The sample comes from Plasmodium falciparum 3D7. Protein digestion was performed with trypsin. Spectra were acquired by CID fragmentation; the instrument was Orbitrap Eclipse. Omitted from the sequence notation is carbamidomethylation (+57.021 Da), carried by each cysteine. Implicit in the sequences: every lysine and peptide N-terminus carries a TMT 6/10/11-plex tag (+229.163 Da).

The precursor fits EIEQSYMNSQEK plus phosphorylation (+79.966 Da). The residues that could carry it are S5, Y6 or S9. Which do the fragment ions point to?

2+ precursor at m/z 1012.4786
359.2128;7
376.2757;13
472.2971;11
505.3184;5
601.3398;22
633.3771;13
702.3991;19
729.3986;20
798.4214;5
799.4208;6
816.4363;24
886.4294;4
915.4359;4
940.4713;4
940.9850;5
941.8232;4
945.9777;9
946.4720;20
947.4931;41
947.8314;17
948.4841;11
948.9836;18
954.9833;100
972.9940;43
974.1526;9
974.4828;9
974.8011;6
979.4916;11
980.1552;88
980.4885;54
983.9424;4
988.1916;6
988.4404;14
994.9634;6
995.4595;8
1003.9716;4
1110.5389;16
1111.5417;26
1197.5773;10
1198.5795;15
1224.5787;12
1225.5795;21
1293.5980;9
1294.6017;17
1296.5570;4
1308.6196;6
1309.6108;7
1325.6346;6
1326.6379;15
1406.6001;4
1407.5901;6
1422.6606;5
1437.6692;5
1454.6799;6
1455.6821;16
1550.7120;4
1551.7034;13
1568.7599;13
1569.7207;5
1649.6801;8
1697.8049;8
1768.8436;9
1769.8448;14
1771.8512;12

The site of modification is S9; the peptide is EIEQSYMNS(+79.97)QEK. The ions b6+ at 979.4916, b7+ at 1110.5389 and b8+ at 1224.5787 fit S9 and not Y6. The observation of b6+ at 979.4916 and b8+ at 1224.5787 is consistent with S9 and inconsistent with S5.

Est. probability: 0.99
Peak assignments: 359.2128 = b1+; 376.2757 = y1+; 472.2971 = b2+; 505.3184 = y2+; 601.3398 = b3+; 633.3771 = y3+; 702.3991 = y4-H3PO4+; 729.3986 = b4+; 798.4214 = b5-H2O+; 816.4363 = b5+; 979.4916 = b6+; 1003.9716 = p-NH3++; 1110.5389 = b7+; 1197.5773 = y8-H3PO4+; 1224.5787 = b8+; 1293.5980 = b9-H3PO4+; 1325.6346 = y9-H3PO4+; 1454.6799 = y10-H3PO4+; 1550.7120 = b11-H3PO4+